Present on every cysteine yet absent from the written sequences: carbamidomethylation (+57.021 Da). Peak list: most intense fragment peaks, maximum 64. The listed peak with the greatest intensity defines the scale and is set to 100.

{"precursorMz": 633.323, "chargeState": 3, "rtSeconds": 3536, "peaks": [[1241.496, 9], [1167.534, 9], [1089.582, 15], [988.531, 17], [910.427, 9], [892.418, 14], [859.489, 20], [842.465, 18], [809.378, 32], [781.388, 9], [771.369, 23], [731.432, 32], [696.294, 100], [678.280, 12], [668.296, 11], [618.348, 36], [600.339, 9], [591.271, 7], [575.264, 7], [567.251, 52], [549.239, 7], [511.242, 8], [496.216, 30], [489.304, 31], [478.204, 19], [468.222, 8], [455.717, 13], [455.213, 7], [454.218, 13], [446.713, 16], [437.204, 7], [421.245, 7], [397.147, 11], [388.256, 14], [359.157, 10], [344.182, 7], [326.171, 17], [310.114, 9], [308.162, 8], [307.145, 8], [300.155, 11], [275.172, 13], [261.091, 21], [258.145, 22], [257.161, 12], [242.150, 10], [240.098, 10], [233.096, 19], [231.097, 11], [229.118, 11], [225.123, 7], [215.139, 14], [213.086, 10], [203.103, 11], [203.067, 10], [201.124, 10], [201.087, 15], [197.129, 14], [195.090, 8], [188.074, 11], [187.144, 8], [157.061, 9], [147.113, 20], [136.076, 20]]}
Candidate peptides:
* HGDSVAELTEQLETLQK	0.99
Chemical formula: C80H132N22O31
Backbone bonds with an ion: 15 of 16
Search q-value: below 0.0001
Precursor neutral mass: 1896.947 Da
Order not shown by the fragments: H1-G2
Explained peaks: y1 at 147.113 | y2 at 275.172 | y3 at 388.256 | y4 at 489.304 | y5 at 618.348 | y6 at 731.432 | y7 at 859.489 | y8 at 988.531 | y9 at 1089.582 | b2 at 195.090 | b3 at 310.114 | b4 at 397.147 | b5 at 496.216 | b6 at 567.251 | b7 at 696.294 | b8 at 809.378 | b9 at 910.427 | b9++ at 455.717 | b11 at 1167.534 | y2-H2O at 257.161 | y2-NH3 at 258.145 | y5-H2O at 600.339 | y7-NH3 at 842.465 | y7-H2O++ at 421.245 | b5-H2O at 478.204 | b6-H2O at 549.239 | b7-H2O at 678.280 | b9-H2O at 892.418 | b9-H2O++ at 446.713 | b11-H2O++ at 575.264 | a5 at 468.222 | a7 at 668.296 | a8 at 781.388 | LT-CO internal at 187.144 | LT-H2O internal at 197.129 | AE internal at 201.087 | DS internal at 203.067 | TE-CO internal at 203.103 | TE-H2O internal at 213.086 | LT internal at 215.139 | TE internal at 231.097 | QL internal at 242.150 | VAE internal at 300.155 | ELT-H2O internal at 326.171 | ELT internal at 344.182 | TEQ internal at 359.157

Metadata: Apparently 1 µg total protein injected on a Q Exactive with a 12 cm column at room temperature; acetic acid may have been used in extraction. The peptides come from proteins digested with trypsin. Spectra were acquired by HCD fragmentation.